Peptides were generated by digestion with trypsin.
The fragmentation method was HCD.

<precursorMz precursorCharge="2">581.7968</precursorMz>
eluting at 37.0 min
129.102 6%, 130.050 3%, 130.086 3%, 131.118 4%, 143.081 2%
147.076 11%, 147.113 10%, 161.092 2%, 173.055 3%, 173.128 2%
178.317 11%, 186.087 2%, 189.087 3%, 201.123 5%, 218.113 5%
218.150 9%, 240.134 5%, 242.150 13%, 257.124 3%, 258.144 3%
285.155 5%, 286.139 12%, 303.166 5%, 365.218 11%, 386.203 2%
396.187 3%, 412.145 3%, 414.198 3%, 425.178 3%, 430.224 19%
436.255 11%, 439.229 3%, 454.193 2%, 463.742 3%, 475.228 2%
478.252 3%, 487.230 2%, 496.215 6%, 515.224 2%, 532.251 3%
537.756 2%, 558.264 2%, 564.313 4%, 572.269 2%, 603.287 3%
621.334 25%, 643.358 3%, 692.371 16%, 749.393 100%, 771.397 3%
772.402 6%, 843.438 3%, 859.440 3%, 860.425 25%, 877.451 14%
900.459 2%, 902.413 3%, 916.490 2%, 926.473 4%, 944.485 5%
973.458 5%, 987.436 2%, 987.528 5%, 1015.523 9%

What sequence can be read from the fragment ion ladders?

The neutral mass is 1161.579 Da for the 2+ precursor at m/z 581.7968.

y ions read from the C-terminal end; the starting point is water plus a proton (19.018):
y1 147.113: +128.095 = K
y2 218.150: +71.037 = A
y3 365.218: +147.068 = F
y4 436.255: +71.037 = A
y5 564.313: +128.058 = Q
y6 621.334: +57.021 = G
y7 692.371: +71.037 = A
y8 749.393: +57.022 = G
y9 877.451: +128.058 = Q
Beyond the last y ion, up to the whole peptide (MH+): 285.14 = a gap consistent with E + R, or V + W

b ions, from the N-terminus, starting at a proton (1.007):
b2 173.055: +172.048 = a gap consistent with D + G
b3 286.139: +113.084 = L/I
b4 414.198: +128.059 = Q

These steps get as far as {172.048}LQGAGQAFAK, leaving the gaps open. L is written for L/I.

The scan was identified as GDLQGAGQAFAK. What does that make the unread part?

172.048 = GD (calculated 172.048)
Calculated mass 1161.578 Da; observed 1161.579 Da.

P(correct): 99%
Annotated peaks: 749.393 y8 | 860.425 y9-NH3 | 621.334 y6 | 692.371 y7 | 877.451 y9 | 242.150 int(LQ) | 286.139 b3 | 436.255 y4 | 365.218 y3 | 147.113 y1 | 218.150 y2 | 129.102 y1-H2O | 201.123 y2-NH3 | 564.313 y5 | 439.229 y9 2+ | 258.144 a3 | 173.055 b2 | 257.124 int(QGA) | 130.086 y1-NH3 | 396.187 b4-H2O | 414.198 b4 | 186.087 int(QG) | 386.203 a4 | 454.193 b5-NH3